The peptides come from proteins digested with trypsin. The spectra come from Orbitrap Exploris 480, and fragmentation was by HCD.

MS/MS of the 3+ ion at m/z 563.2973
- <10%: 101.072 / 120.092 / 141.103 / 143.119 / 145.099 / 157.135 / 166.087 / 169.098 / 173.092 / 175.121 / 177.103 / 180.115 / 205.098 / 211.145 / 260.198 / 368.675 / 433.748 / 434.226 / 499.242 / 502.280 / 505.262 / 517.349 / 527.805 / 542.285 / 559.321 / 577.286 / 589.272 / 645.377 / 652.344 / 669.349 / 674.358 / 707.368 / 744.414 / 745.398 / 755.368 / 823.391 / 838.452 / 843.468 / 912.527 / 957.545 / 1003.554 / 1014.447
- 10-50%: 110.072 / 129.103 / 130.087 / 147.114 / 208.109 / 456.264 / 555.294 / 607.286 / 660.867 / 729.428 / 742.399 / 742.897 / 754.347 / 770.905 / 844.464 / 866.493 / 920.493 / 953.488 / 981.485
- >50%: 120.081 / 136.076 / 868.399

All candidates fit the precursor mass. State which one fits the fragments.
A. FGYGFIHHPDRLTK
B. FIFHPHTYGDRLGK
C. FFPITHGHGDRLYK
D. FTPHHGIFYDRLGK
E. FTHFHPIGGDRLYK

Best fit: A
Per candidate, the matched b and y ions number 11 for A, 3 for B, 2 for C, 2 for D and 2 for E.

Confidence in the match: 0.99
Matched peaks:
y1: 147.11
y4: 517.35
y6: 729.43
y7: 866.49
y7^2: 433.75
y8: 1003.55
y8^2: 502.28
y11^2: 660.87
y12^2: 742.40
y13^2: 770.91
b2: 205.10
y1-H2O: 129.10
y1-NH3: 130.09
y11-NH3^2: 652.34
a2: 177.10
Imm-H: 110.07
Imm-F: 120.08
Imm-Y: 136.08
y12^2 M+1: 742.90